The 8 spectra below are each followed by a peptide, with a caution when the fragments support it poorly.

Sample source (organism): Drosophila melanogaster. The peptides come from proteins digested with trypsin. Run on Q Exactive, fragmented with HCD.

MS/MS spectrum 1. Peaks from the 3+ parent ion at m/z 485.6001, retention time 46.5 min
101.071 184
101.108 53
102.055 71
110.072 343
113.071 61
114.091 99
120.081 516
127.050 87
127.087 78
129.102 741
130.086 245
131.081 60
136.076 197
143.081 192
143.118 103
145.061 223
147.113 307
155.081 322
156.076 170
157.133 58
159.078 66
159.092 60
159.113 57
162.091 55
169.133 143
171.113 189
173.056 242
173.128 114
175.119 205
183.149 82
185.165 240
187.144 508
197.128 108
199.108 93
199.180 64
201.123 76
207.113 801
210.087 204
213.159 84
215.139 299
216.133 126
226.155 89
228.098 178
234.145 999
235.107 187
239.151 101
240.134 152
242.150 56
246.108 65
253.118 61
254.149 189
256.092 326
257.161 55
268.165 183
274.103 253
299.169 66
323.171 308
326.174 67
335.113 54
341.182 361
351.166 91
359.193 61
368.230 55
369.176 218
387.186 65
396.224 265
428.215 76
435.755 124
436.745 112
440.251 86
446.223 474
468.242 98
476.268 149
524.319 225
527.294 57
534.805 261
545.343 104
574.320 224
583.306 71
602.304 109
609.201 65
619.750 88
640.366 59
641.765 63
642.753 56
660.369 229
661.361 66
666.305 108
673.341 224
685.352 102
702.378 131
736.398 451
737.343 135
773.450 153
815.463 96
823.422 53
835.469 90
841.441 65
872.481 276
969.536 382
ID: N[Deamidated]GTIVPGLQKPDSK
Confidence: very high
Error: +0.6 ppm; Cleavages seen: 11 of 13; Source protein: Splicing factor SRp54 (Srp54, O61646); Residues: 101-114; Protein's organism: Drosophila melanogaster; Residues the ladder does not order: N1-G2, P11-D12
Annotation: 234.15 (y2); 129.10 (y1-H2O); 446.22 (y4); 969.54 (y9); 341.18 (int. KPD); 256.09 (b3-H2O); 147.11 (y1); 872.48 (y8); 396.22 (int. PGLQ); 534.81 (y10++); 274.10 (b3); 130.09 (y1-NH3); 173.06 (b2); 524.32 (int. PGLQK); 574.32 (y5); 145.06 (a2); 369.18 (b4-H2O); 254.15 (int. VPG); 101.07 (imm Q); 268.17 (int. PGL); 476.27 (y9-H2O++); 702.38 (y6); 216.13 (y2-H2O); 436.75 (y8++); 685.35 (y6-NH3); 468.24 (b5-H2O); 815.46 (y7); 428.22 (y4-H2O); 583.31 (b6); 299.17 (int. GLQ); 246.11 (a3); 387.19 (b4); 359.19 (a4); 101.11 (imm K)

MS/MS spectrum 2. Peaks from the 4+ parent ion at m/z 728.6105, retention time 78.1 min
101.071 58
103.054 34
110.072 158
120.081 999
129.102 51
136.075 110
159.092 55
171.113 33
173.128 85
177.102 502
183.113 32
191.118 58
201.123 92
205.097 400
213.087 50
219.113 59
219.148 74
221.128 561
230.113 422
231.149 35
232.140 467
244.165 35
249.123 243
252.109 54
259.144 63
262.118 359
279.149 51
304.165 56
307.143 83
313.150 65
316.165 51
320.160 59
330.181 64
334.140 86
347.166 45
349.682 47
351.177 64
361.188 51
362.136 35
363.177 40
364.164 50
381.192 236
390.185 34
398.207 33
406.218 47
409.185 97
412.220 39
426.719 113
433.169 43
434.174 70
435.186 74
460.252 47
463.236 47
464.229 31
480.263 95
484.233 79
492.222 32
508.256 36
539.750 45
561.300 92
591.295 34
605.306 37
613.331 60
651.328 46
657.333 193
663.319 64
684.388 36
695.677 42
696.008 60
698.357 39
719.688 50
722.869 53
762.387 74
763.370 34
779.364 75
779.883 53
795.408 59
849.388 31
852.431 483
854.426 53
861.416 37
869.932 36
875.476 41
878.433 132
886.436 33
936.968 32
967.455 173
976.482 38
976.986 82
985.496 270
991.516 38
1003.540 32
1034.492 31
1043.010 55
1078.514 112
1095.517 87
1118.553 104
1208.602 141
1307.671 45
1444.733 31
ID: GFGFVTFADPTNVNHVLQN[Deamidated]GPHTLDGR
Confidence: very high
Error: +2.7 ppm; Cleavages seen: 21 of 26; Residues the ladder does not order: G1-F2, T6-A8, N12-V13, G26-R27
Annotation: 120.08 (imm F); 221.13 (int. TF-CO); 177.10 (a2); 852.43 (y8); 232.14 (y2); 205.10 (b2); 262.12 (b3); 985.50 (y18++); 249.12 (int. TF); 381.19 (a4); 657.33 (y18+++); 967.46 (y9); 110.07 (imm H); 1208.60 (y11); 426.72 (y8++); 409.19 (b4); 480.26 (a5); 561.30 (y5); 201.12 (int. VT); 1095.52 (y10); 334.14 (int. FAD); 173.13 (int. VT-CO); 976.99 (y18-NH3++); 484.23 (y9++); 435.19 (int. TFAD); 313.15 (int. PTN); 351.18 (int. VNH); 663.32 (int. PTNVNH); 696.01 (y19+++ iso1); 219.11 (int. FA); 320.16 (int. TFA); 795.41 (y7); 101.07 (imm Q); 191.12 (int. FA-CO); 304.17 (int. GFV); 1043.01 (y19++); 252.11 (int. NH); 722.87 (y13++); 779.88 (y14++); 213.09 (int. DP); 349.68 (y6++); 460.25 (y4); 347.17 (y3); 539.75 (y10-NH3++); 1307.67 (y12); 695.68 (y19+++); 698.36 (y6); 412.22 (int. PTNV); 976.48 (y18-H2O++); 508.26 (b5); 591.30 (y16+++); 398.21 (y7++); 886.44 (y16++); 936.97 (y17++); 183.11 (int. VT-H2O); 1444.73 (y13); 1034.49 (y19-NH3++)

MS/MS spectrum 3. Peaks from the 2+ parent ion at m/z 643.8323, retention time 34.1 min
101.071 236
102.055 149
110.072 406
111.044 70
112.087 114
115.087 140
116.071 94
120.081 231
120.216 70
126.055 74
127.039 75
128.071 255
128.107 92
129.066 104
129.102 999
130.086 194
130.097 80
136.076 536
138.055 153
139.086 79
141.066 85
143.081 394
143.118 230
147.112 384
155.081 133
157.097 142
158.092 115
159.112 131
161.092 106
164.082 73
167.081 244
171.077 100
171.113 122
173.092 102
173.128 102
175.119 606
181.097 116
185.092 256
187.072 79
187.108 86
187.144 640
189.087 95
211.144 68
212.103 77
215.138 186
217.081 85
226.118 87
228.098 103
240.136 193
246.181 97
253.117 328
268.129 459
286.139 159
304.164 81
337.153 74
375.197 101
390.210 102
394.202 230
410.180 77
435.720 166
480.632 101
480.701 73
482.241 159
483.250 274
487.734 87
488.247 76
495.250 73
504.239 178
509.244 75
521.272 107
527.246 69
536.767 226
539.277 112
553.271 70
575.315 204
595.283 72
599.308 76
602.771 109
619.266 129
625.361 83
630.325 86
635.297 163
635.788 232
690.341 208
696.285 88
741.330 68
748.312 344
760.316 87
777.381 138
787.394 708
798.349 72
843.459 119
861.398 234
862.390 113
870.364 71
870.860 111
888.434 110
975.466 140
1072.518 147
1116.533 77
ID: TLPSTPN[Deamidated]ATNAAK
Confidence: very high
Error: -1.0 ppm; Cleavages seen: 7 of 12; Source protein: Flap endonuclease 1 (Fen1, Q7K7A9); Residues: 346-358; Protein's organism: Drosophila melanogaster; Residues the ladder does not order: T1-L2, A8-A12
Annotation: 129.10 (y1-H2O); 787.39 (y8); 187.14 (a2); 268.13 (int. PST-H2O); 147.11 (y1); 394.20 (y8++); 536.77 (y11++); 690.34 (y7); 575.32 (y6); 130.09 (y1-NH3); 215.14 (b2); 435.72 (y9-H2O++); 286.14 (int. PST); 1072.52 (y11); 975.47 (y10); 888.43 (y9); 488.25 (y10++)

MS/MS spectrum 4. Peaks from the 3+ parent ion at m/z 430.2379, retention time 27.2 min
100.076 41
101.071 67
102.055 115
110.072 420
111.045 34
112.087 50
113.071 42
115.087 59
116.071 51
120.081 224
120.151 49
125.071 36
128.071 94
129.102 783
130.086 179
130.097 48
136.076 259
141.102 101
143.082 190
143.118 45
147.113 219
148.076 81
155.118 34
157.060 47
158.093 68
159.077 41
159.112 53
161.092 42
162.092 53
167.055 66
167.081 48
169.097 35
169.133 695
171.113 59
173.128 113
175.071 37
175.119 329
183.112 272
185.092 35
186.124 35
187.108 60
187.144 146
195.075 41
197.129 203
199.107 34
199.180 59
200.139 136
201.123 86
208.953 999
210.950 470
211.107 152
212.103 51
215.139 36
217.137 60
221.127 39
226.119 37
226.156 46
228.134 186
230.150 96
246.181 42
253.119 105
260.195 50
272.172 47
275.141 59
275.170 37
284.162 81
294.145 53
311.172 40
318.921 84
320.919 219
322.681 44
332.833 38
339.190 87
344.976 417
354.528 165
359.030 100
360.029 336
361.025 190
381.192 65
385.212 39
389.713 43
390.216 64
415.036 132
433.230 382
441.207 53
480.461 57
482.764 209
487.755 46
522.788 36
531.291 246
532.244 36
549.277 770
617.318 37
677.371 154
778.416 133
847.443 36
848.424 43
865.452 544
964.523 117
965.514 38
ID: INPVSTKPNYR
Confidence: very high
Error: -1.3 ppm; Cleavages seen: 7 of 10; Source protein: Probable U2 small nuclear ribonucleoprotein A' (U2A, Q9V4Q8); Residues: 122-132; Protein's organism: Drosophila melanogaster; Residues the ladder does not order: I1-N2, P8-Y10
Annotation: 549.28 (y4); 865.45 (y7); 433.23 (y7++); 175.12 (y1); 136.08 (imm Y); 531.29 (y9++); 482.76 (y8++); 228.13 (b2); 354.53 (y9+++); 677.37 (y5); 211.11 (b2-NH3); 200.14 (a2); 778.42 (y6); 964.52 (y8); 339.19 (y5++); 284.16 (int. PVS); 158.09 (y1-NH3); 275.14 (y4++); 112.09 (imm R-NH3); 389.71 (y6++); 848.42 (y7-NH3); 311.17 (int. NPV); 847.44 (y7-H2O)

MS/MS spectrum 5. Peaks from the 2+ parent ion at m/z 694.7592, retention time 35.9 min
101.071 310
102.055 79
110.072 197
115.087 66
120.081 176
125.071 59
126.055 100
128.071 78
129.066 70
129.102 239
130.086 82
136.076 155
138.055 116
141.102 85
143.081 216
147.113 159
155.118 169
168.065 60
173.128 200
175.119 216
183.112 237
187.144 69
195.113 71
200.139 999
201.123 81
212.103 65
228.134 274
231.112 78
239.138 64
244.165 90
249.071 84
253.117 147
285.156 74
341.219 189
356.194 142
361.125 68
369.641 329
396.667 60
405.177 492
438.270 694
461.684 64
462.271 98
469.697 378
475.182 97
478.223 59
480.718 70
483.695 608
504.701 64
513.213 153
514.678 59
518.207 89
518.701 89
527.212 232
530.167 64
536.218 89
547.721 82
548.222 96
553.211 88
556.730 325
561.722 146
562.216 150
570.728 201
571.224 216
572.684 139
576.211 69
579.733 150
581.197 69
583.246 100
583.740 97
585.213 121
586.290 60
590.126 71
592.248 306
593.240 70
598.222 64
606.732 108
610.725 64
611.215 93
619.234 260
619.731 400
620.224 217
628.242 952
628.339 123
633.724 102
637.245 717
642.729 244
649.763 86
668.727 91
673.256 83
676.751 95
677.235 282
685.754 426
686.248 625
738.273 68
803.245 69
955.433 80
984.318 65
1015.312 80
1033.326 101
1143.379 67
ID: NLQTENVESSDD + a calcium ion in place of two protons (+37.947 Da) (site open)
Confidence: low
Annotation: 200.14 (a2); 686.25 (p-NH3++); 685.75 (p-H2O++); 101.07 (imm Q); 228.13 (b2); 356.19 (b3); 1033.33 (y9); 249.07 (y2); 1015.31 (y9-H2O); 102.06 (imm E); 590.13 (y5); 803.25 (y7); 1143.38 (y10-H2O); 586.29 (b5)

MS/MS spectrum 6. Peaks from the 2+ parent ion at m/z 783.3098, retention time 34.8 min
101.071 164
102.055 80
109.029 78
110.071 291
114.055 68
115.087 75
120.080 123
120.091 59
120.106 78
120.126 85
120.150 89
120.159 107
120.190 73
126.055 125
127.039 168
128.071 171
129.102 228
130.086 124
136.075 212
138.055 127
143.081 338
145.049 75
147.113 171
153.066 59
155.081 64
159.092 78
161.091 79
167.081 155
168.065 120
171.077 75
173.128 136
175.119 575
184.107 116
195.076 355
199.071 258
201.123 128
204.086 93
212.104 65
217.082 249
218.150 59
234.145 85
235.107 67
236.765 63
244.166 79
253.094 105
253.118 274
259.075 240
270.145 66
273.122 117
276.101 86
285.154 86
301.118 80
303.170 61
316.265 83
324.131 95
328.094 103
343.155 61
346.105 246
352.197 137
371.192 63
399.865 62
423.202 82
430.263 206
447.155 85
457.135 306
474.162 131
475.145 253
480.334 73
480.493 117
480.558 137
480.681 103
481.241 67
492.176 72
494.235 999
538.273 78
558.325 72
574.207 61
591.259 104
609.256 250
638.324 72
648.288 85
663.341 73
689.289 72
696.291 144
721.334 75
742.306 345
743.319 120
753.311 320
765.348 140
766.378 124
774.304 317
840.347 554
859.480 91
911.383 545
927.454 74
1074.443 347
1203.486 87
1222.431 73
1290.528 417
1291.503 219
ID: QM[Oxidation]SEYASGSN[Deamidated]GFDR
Confidence: very high
Error: -3.2 ppm; Cleavages seen: 10 of 13; Source protein: CG16985 protein (BcDNA:RE30174, Q9VZZ6); Residues: 13-26; Protein's organism: Drosophila melanogaster; Residues the ladder does not order: Q1-M2, G11-D13
Annotation: 494.24 (y4); 175.12 (y1); 840.35 (y8); 911.38 (y9); 1290.53 (y12); 1074.44 (y10); 753.31 (y7); 774.30 (p-H2O++); 199.07 (int. SE-H2O); 475.15 (b4-NH3); 609.26 (y5); 217.08 (int. SE); 346.11 (b3-NH3); 259.08 (b2-NH3); 136.08 (imm Y); 101.07 (a1); 696.29 (y6); 474.16 (b4-H2O); 120.08 (imm F); 273.12 (y2-NH3); 591.26 (y5-H2O); 1203.49 (y11); 276.10 (b2); 102.06 (imm E); 492.18 (b4); 235.11 (int. YA); 212.10 (b2-CH4SO)

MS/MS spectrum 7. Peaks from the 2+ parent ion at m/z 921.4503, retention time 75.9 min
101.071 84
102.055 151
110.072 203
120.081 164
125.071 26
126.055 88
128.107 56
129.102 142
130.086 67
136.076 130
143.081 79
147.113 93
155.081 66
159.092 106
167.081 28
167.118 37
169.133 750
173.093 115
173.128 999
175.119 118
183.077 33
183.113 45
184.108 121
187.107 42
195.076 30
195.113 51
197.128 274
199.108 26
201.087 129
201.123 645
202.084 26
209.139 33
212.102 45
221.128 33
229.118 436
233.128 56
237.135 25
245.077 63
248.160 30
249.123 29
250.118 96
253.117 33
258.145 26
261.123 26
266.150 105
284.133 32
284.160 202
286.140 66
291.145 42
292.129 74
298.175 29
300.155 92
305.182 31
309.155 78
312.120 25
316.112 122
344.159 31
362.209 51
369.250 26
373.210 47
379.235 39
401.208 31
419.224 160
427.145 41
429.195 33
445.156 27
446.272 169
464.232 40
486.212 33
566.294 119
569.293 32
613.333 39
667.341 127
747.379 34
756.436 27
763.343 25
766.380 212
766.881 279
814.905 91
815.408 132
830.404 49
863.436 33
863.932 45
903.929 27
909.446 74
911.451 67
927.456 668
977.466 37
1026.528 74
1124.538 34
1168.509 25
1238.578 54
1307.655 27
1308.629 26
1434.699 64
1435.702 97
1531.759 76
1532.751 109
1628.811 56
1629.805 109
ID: NPPPPVNFTEWDGLTR as its M+2 isotope
Confidence: high
Cleavages seen: 9 of 15; Source protein: Probable dimethyladenosine transferase (CG11837, Q9VAQ5); Residues: 206-221; Protein's organism: Drosophila melanogaster; Residues the ladder does not order: N1-P2, P5-V6, T9-E10, W11-D12, G13-T15
Annotation: 766.88 (y13++ iso1); 766.38 (y13++); 446.27 (y4); 120.08 (imm F); 102.06 (imm E); 815.41 (y14++ iso1); 184.11 (a2); 175.12 (y1); 1532.75 (y13 iso1); 1629.81 (y14 iso1); 159.09 (imm W); 1435.70 (y12 iso1); 814.91 (y14++); 309.16 (b3); 1531.76 (y13); 292.13 (b3-NH3); 911.45 (p-H2O++); 1434.70 (y12); 1628.81 (y14); 1238.58 (y10); 212.10 (b2); 291.15 (b3-H2O); 977.47 (y8); 747.38 (y6); 1124.54 (y9); 863.44 (b8); 195.08 (b2-NH3)

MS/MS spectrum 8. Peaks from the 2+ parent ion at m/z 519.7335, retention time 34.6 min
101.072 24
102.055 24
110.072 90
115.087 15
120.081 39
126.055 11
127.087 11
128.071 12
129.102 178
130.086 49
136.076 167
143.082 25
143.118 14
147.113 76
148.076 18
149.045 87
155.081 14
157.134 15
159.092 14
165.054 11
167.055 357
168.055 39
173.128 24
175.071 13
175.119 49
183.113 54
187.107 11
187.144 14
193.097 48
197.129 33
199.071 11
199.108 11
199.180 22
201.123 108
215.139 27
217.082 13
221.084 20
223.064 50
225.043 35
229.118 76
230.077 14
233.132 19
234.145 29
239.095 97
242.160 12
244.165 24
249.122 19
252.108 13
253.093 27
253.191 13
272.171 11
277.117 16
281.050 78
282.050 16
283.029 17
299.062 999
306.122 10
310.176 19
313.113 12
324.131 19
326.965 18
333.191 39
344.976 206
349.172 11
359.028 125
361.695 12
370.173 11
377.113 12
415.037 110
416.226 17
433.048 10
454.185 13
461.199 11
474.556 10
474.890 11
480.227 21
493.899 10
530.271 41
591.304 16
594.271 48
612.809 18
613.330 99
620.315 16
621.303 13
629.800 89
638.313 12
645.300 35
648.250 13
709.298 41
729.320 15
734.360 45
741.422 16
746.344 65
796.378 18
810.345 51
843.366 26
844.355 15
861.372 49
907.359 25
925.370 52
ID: IDTN[Deamidated]NM[Oxidation]WK
Confidence: high
Error: +3.5 ppm; Cleavages seen: 7 of 7; Source protein: Nuclear RNA export factor 2 (nxf2, Q9VV73); Residues: 308-315; Protein's organism: Drosophila melanogaster; Residues the ladder does not order: none
Annotation: 129.10 (y1-H2O); 201.12 (a2); 147.11 (y1); 229.12 (b2); 746.34 (y6-CH4SO); 925.37 (y7); 810.35 (y6); 861.37 (y7-CH4SO); 130.09 (y1-NH3); 594.27 (y4); 530.27 (y4-CH4SO); 709.30 (y5); 333.19 (y2); 645.30 (y5-CH4SO); 907.36 (y7-H2O); 480.23 (y3); 416.23 (y3-CH4SO); 159.09 (imm W); 454.19 (y7-H2O++)